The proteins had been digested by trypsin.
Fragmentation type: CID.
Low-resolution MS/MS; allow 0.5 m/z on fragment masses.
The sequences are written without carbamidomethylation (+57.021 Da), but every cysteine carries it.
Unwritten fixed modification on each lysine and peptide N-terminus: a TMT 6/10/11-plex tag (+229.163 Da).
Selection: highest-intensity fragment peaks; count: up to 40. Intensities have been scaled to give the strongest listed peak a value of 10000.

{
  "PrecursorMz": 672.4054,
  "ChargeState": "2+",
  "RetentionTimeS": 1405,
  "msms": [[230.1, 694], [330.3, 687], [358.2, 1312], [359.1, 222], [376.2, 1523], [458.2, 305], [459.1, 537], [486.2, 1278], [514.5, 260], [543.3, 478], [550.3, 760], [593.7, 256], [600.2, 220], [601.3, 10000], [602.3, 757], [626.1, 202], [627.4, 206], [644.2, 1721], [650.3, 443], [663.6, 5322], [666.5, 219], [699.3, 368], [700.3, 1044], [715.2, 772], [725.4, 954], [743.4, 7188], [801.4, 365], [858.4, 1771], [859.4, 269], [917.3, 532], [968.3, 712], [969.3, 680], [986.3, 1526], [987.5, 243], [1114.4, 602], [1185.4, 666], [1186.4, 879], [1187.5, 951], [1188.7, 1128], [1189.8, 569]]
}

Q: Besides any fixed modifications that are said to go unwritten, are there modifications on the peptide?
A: No, none to report.

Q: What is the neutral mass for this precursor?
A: 1342.796 Da = 2 × (m/z − 1.00728).

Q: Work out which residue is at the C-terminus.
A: Lysine (K)

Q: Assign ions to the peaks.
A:
a1: 330.3
b1: 358.2
y1: 376.2
a2: 458.2
b2: 486.2
b3: 543.3
y3: 601.3
y3 iso1: 602.3
b4-H2O: 626.1
b4: 644.2
precursor-H2O++: 663.6
y4: 700.3
a5: 715.2
b5-H2O: 725.4
b5: 743.4
y5: 801.4
y6: 858.4
y6 iso1: 859.4
y7: 986.3
y7 iso1: 987.5

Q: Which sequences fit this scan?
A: QQGTVPQK - confident

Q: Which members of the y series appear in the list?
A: y1, y3, y4, y5, y6 and y7.

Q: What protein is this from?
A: Polymerase delta-interacting protein 3 (Poldip3, Q8BG81), residues 103 to 110.